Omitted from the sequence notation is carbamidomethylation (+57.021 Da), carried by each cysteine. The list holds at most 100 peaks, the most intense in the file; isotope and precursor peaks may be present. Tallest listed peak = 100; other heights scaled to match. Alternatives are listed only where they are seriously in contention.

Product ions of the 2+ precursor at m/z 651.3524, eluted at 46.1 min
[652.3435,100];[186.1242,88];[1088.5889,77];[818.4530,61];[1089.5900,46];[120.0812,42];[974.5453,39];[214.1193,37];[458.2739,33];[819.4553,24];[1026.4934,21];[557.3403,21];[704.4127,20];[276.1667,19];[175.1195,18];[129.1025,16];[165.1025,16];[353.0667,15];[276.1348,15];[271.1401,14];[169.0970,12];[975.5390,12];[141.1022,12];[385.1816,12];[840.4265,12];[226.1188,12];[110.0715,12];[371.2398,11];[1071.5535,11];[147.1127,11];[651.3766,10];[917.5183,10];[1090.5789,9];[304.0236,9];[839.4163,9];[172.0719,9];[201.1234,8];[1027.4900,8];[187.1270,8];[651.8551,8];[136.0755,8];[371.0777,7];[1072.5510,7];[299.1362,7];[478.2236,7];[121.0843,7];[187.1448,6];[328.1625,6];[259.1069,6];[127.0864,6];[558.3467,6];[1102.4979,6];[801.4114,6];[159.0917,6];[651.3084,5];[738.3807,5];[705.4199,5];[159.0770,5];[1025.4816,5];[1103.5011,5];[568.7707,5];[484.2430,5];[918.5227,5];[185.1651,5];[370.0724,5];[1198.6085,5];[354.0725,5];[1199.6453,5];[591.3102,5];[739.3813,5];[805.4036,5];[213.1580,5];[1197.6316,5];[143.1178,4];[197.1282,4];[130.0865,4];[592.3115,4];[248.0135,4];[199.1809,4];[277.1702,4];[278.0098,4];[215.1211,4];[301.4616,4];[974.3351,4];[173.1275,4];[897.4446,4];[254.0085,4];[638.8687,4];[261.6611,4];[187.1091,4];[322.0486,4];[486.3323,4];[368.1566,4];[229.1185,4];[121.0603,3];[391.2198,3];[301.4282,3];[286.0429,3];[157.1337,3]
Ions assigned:
mz,ion
175.1195,y1
371.2398,y3
458.2739,y4
557.3403,y5
704.4127,y6
818.4530,y7
917.5183,y8
974.5453,y9
1088.5889,y10
214.1193,b2
328.1625,b3
385.1816,b4
1071.5535,y10-NH3
368.1566,b4-NH3
186.1242,a2
169.0970,int(VS-H2O)
172.0719,int(NG)
187.1091,int(VS)
197.1282,int(PV)
271.1401,int(VNG)
120.0812,immonium F
121.0843,immonium F isotope
187.1270,a2 isotope
215.1211,b2 isotope
558.3467,y5 isotope
705.4199,y6 isotope
819.4553,y7 isotope
918.5227,y8 isotope
1072.5510,y10-NH3 isotope
1089.5900,y10 isotope
Candidate: NVNGVNFVSPVR (confidence 99%)
Modifications: none | Calculated mass: 1300.6888 Da | Precursor error: +1.1 ppm | Explained intensity: 53% | Bonds covered: 9 of 11 | Protein: Dipeptidyl peptidase 1 (ctsc, Q6P2V1) | Neutral mass: 1300.690 Da | Stretches of unproven order: N1-V2, P10-V11

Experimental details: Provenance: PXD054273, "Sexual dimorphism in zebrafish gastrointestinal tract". organism=Danio rerio. Sample conditions: material: gastrointestinal tract. Proteins were cut into peptides with trypsin. Instrument: Q Exactive HF, HCD.